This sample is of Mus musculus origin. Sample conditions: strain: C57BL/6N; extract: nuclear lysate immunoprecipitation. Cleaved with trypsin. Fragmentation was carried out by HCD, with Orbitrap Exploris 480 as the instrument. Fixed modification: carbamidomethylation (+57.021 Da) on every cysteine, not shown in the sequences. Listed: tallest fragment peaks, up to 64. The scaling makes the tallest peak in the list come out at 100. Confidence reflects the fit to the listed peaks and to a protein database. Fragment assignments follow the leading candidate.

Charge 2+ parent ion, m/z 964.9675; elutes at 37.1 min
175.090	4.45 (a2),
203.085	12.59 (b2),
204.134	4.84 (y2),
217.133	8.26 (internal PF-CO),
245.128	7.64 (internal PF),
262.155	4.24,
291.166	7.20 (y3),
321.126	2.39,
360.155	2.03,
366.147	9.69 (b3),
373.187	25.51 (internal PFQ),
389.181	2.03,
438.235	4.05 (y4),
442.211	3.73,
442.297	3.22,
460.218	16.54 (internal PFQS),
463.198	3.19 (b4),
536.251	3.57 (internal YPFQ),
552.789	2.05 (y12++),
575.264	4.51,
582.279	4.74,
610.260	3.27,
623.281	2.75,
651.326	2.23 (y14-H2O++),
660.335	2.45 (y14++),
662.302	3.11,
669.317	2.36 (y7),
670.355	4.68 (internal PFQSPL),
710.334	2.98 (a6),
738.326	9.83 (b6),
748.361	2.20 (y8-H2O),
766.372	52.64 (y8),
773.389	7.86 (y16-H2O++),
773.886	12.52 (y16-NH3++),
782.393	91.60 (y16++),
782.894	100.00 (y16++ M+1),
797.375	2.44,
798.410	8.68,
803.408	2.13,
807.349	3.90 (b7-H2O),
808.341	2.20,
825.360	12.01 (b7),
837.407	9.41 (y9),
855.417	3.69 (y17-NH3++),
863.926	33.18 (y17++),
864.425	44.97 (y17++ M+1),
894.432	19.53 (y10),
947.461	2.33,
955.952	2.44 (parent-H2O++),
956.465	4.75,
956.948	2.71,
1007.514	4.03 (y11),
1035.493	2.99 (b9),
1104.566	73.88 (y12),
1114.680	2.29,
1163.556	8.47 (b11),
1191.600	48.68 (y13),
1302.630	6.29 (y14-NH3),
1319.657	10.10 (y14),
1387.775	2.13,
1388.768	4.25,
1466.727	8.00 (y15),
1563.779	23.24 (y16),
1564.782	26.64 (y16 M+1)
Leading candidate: MAYPFQSPLGAPSGSFSGK - 99%
PTMs: none
Elemental formula: C88H129N21O26S
Theoretical neutral mass: 1927.9138 Da
Backbone bonds with an ion: 14 of 18
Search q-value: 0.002
Protein: Prospero homeobox protein 1 (Prox1, P48437)
Organism: Mus musculus
Cleavage: one end was not made by the enzyme
Residues whose order the peaks leave open: M1-A2, S13-S15, G18-K19